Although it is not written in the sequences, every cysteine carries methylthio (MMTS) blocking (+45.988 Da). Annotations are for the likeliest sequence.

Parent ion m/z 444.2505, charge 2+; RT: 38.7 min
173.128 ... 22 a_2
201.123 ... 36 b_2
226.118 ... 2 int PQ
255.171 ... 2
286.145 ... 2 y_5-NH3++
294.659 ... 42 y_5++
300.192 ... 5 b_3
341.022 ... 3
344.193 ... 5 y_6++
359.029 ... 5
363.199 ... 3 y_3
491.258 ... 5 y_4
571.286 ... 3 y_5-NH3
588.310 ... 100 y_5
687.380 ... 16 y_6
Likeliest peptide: SLVPQTSR (prob. 99%)
Elemental formula: C37H66N12O13; Calculated mass: 886.4872 Da; Intensity explained: 96%

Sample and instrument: Sample source (organism): Paramecium triaurelia. Recorded for this sample: strain: 51; material: whole cells; time: about 1.5 h before onset of autogamy; extract: anti-FLAG immunoprecipitation. Digestion was done with trypsin. Instrument: LTQ Orbitrap Elite.